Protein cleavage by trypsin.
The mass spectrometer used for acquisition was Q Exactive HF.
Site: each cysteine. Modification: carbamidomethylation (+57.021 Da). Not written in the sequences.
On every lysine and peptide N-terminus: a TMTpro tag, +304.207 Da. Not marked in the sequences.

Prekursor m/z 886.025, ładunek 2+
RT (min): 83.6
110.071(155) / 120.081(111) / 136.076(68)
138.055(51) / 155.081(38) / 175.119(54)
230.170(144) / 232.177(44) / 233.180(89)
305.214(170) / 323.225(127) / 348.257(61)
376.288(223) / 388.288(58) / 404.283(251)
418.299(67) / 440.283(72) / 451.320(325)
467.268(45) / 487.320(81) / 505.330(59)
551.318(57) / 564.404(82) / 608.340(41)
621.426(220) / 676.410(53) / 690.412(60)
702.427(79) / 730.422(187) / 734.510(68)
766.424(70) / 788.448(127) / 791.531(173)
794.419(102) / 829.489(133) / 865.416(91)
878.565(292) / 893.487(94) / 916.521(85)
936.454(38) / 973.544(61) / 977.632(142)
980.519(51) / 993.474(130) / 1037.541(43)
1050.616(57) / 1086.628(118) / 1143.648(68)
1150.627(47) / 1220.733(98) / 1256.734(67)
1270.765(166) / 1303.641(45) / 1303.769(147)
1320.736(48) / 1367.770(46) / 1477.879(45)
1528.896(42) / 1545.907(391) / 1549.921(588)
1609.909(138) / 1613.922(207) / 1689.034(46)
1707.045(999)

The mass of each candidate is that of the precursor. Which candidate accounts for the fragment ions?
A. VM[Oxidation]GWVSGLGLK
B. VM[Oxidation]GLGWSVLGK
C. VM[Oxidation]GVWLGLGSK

The answer is A. b and y ions that find a matching peak: 18 for A, 10 for B and 9 for C.

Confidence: confident
Peak identities:
451.320: y1
564.404: y2
621.426: y3
734.510: y4
791.531: y5
878.565: y6
977.632: y7
1220.733: y9
1367.770: y10
404.283: b1
551.318: b2
608.340: b3
794.419: b4
893.487: b5
980.519: b6
1037.541: b7
1150.627: b8
1320.736: b10
1303.769: y10-64
487.320: b2-64
730.422: b4-64
829.489: b5-64
916.521: b6-64
973.544: b7-64
1086.628: b8-64
1143.648: b9-64
1256.734: b10-64
376.288: a1
766.424: a4
305.214: whole tag